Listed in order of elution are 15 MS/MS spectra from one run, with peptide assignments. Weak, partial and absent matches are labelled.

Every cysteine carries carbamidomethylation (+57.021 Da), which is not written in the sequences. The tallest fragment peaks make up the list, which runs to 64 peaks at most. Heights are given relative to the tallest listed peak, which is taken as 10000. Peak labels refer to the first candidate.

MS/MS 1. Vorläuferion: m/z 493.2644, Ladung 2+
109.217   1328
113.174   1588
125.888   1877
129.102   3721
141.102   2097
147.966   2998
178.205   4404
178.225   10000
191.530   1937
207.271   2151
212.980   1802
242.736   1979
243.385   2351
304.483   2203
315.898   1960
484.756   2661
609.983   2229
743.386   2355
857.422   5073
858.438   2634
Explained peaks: 857.422 y7, 484.756 prec-17^2, 743.386 y6
Likeliest peptide: KNGWPLDR
Probability correct: 0.80

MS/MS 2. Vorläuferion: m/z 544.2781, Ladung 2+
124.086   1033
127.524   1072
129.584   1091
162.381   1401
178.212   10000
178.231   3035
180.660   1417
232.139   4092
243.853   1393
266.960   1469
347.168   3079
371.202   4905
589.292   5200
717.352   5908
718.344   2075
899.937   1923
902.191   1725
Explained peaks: 717.352 y7, 589.292 y6, 371.202 b2
Likeliest peptide: K(gg)QQGPKNSS
Probability correct: 0.60

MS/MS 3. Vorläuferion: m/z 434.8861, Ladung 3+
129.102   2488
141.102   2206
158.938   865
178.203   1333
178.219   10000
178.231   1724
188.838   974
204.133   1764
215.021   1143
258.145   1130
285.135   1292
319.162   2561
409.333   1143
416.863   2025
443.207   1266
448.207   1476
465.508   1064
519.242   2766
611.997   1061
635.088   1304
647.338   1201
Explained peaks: none
Likeliest peptide: no peptide assigned

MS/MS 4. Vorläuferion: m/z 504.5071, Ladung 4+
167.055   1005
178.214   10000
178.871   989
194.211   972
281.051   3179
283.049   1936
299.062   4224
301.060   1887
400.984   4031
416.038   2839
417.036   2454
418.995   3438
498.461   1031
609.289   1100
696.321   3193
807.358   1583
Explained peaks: none
Likeliest peptide: no confident match

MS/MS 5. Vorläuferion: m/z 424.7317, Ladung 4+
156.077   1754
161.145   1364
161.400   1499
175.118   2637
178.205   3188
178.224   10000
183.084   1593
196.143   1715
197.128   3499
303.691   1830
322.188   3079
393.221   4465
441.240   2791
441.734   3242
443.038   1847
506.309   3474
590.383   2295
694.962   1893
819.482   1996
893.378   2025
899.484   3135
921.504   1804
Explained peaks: 393.221 y3, 506.309 y4, 441.734 y7-17^2, 899.484 y7, 322.188 y2, 175.118 y1
Likeliest peptide: QLANQK(gg)QQHLAFR
Probability correct: 0.90

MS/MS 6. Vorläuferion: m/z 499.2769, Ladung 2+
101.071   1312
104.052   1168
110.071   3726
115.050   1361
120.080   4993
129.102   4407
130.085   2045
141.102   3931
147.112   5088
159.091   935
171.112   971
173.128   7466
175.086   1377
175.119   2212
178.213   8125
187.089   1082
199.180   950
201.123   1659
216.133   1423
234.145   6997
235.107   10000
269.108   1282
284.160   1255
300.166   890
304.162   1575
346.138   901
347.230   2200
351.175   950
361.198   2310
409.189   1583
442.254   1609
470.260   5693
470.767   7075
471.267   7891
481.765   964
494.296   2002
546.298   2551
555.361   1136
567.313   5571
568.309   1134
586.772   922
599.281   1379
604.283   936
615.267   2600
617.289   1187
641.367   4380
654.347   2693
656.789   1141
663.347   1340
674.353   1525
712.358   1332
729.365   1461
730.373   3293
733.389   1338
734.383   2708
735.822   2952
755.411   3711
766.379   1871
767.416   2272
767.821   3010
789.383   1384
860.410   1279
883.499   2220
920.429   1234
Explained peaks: 234.145 y2, 147.112 y1, 120.080 immonium F, 129.102 y1-18, 641.367 y5, 755.411 y6, 347.230 y3, 130.085 y1-17, 494.296 y4, 216.133 y2-18
Likeliest peptide: K(gg)NFFLSK
Probability correct: 0.98

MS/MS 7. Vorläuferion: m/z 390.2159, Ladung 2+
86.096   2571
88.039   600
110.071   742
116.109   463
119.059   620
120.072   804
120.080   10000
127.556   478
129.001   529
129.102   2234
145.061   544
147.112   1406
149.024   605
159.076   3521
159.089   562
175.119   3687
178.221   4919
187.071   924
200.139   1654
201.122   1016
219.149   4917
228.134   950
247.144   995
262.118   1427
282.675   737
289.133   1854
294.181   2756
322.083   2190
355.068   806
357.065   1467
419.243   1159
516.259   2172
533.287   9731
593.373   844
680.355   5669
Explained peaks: none
Likeliest peptide: no confident match

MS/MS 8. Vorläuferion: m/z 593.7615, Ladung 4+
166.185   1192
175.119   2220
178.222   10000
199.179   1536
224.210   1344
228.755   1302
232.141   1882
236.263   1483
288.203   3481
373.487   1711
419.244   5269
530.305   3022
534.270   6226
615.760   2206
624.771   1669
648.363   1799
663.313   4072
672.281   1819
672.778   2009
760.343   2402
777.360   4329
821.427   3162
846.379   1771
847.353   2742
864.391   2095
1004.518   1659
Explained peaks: 534.270 y4, 419.244 y3, 777.360 y6, 663.313 y5, 288.203 y2, 847.353 y7-17, 175.119 y1, 615.760 b9-17^2, 864.391 y7, 672.778 b10-17^2, 672.281 b10-18^2, 846.379 y7-18
Likeliest peptide: EYK(gg)EAIHDM(ox)NFSNEDMIR
Probability correct: 0.90

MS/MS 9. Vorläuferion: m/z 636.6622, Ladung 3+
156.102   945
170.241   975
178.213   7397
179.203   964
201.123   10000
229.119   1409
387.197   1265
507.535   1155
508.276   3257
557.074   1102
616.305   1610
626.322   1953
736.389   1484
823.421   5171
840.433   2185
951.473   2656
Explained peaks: 201.123 a2, 823.421 y7, 508.276 y4, 951.473 y8, 840.433 y14^2, 736.389 y6, 229.119 b2, 387.197 internal SGK(gg)
Likeliest peptide: DISGK(gg)TQIQSVEPYTK
Probability correct: 0.90

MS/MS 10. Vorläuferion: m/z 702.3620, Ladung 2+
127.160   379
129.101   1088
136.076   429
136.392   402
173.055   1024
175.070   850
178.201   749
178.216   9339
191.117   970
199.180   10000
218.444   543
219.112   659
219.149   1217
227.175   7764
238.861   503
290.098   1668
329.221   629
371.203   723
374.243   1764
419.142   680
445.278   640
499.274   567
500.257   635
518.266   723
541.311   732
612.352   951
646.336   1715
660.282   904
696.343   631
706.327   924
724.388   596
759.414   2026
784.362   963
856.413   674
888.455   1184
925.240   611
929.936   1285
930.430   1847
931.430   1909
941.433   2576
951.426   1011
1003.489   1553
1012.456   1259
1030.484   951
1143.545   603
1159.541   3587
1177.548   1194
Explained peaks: none
Likeliest peptide: unknown

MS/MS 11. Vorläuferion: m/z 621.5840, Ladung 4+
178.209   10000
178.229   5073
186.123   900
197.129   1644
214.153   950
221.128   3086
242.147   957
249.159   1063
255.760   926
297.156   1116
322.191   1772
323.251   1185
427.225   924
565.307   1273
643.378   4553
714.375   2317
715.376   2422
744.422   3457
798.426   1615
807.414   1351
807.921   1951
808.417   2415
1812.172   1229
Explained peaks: 643.378 y6, 744.422 y7, 322.191 y6^2, 297.156 internal PAQ, 242.147 b2, 214.153 a2
Likeliest peptide: QLEVVHTLDGK(gg)EYITPAQISK
Probability correct: 0.60

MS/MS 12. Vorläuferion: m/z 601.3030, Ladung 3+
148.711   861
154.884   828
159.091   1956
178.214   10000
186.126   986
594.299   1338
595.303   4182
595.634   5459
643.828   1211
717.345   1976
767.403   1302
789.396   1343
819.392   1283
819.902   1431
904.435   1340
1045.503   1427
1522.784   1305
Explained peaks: none
Likeliest peptide: unidentified

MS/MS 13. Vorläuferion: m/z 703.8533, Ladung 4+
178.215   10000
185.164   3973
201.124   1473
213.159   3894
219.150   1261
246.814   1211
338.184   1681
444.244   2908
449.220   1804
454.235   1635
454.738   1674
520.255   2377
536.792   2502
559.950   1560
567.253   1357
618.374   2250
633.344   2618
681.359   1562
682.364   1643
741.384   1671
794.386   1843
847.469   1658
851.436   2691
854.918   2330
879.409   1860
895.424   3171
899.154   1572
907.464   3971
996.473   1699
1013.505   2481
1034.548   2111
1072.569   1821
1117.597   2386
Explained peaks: none
Likeliest peptide: unidentified

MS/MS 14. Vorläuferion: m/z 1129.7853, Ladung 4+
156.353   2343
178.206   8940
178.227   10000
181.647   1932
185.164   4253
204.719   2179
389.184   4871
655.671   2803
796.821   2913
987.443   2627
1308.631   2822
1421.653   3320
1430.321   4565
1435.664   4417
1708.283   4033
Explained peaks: none
Likeliest peptide: no confident match

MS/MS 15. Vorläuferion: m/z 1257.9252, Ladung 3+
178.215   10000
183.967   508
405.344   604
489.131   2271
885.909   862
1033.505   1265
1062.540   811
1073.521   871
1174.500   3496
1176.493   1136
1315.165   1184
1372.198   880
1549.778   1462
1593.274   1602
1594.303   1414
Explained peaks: none
Likeliest peptide: no peptide assigned

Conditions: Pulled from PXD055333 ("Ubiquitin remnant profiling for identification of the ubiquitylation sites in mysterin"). Derived from Homo sapiens. The sample: strain: HEK293T; material: cells; genotype: mysterin RZ finger mutant (H4509A) overexpression; extract: K-ε-GG ubiquitin remnant peptide enrichment. Enzyme: trypsin. The fragmentation method was HCD, and the measurements were made on Orbitrap Fusion Lumos.